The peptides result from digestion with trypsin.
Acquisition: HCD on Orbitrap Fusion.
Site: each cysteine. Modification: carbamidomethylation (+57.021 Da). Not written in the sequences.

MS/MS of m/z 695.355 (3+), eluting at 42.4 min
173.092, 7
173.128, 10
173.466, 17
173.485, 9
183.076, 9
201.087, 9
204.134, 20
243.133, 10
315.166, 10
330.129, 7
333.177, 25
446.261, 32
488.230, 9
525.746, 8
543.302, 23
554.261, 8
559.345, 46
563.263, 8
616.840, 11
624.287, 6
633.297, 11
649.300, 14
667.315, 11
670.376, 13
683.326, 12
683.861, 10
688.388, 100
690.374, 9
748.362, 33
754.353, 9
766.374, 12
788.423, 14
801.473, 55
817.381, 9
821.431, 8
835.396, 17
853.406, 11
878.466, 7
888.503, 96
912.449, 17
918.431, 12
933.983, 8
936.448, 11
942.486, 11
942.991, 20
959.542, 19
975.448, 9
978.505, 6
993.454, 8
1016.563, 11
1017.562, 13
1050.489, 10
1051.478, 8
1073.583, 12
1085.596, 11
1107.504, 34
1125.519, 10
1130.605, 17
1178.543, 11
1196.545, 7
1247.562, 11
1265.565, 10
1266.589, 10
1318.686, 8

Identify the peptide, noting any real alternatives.
EAELSHVSTGGGASLELLEGK
Reliability: near certain

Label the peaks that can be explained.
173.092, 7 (a2)
173.128, 10 (none)
173.466, 17 (none)
173.485, 9 (none)
183.076, 9 (b2-H2O)
201.087, 9 (b2)
204.134, 20 (y2)
243.133, 10 (EL internal)
315.166, 10 (y3-H2O)
330.129, 7 (b3)
333.177, 25 (y3)
446.261, 32 (y4)
488.230, 9 (none)
525.746, 8 (b11-H2O²⁺)
543.302, 23 (none)
554.261, 8 (b12-H2O²⁺)
559.345, 46 (y5)
563.263, 8 (b12²⁺)
616.840, 11 (none)
624.287, 6 (none)
633.297, 11 (b14-H2O²⁺)
649.300, 14 (b6-H2O)
667.315, 11 (none)
670.376, 13 (y6-H2O)
683.326, 12 (none)
683.861, 10 (none)
688.388, 100 (y6)
690.374, 9 (none)
748.362, 33 (b7-H2O)
754.353, 9 (b16-H2O²⁺)
766.374, 12 (b7)
788.423, 14 (none)
801.473, 55 (y7)
817.381, 9 (none)
821.431, 8 (y17²⁺)
835.396, 17 (b8-H2O)
853.406, 11 (b8)
878.466, 7 (none)
888.503, 96 (y8)
912.449, 17 (none)
918.431, 12 (none)
933.983, 8 (y19-NH3²⁺)
936.448, 11 (b9-H2O)
942.486, 11 (y19²⁺)
942.991, 20 (y19²⁺ 13C)
959.542, 19 (y9)
975.448, 9 (none)
978.505, 6 (none)
993.454, 8 (none)
1016.563, 11 (y10)
1017.562, 13 (y10 13C)
1050.489, 10 (b11-H2O)
1051.478, 8 (none)
1073.583, 12 (y11)
1085.596, 11 (none)
1107.504, 34 (b12-H2O)
1125.519, 10 (b12)
1130.605, 17 (y12)
1178.543, 11 (b13-H2O)
1196.545, 7 (b13)
1247.562, 11 (none)
1265.565, 10 (none)
1266.589, 10 (none)
1318.686, 8 (y14)

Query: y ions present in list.
y2, y3, y4, y5, y6, y7, y8, y9, y10, y11, y12, y14, y17 and y19.

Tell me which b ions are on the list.
b2, b3, b7, b8, b12 and b13.